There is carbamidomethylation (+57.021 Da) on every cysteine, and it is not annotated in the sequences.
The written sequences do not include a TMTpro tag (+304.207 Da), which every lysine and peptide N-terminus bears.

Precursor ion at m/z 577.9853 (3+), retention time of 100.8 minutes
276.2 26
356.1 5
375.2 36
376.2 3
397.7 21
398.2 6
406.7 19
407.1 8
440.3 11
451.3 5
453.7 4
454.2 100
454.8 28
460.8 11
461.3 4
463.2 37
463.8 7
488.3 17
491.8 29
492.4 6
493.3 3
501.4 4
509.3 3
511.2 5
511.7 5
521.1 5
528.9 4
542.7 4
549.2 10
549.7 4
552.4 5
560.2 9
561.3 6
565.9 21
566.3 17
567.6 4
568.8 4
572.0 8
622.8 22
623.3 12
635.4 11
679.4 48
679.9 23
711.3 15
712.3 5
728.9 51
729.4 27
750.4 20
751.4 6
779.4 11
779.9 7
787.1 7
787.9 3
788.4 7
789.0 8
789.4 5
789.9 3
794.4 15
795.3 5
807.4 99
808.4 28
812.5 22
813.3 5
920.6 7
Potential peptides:
* FGAMTLGDFLVTR: almost certain
Modifications: only the fixed ones; Elemental formula: C73[13C]7H127N17[15N]2O21S; Precursor mass error: -0.5 ppm; Share of listed intensity explained: 68%; Backbone bonds with an ion: 10 of 12; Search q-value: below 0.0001; Protein's organism: Streptomyces formicae; Order not shown by the fragments: F1-G2, A3-M4
Assigned peaks:
276.2	y2
375.2	y3
488.3	y4
635.4	y5
750.4	y6
807.4	y7
920.6	y8
460.8	y8++
511.2	y9++
509.3	b2
711.3	b4
812.5	b5
463.2	b6++
491.8	b7++
549.2	b8++
622.8	b9++
679.4	b10++
728.9	b11++
779.4	b12++
794.4	b5-H2O
454.2	b6-H2O++
552.4	a3
572.0	precursor-H2O+++
376.2	y3 iso1
712.3	b4 iso1
751.4	y6 iso1
795.3	b5-H2O iso1
808.4	y7 iso1
813.3	b5 iso1

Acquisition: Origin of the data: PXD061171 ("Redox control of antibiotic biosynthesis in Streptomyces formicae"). Source species: Streptomyces formicae. Conditions of this sample: material: whole-cell biomass; medium: SFM agar; time: 5 days growth. The proteins were cleaved with trypsin. The mass spectrometer used was Orbitrap Eclipse, with CID as the fragmentation method. MS2 resolution: low (0.5 m/z tolerance).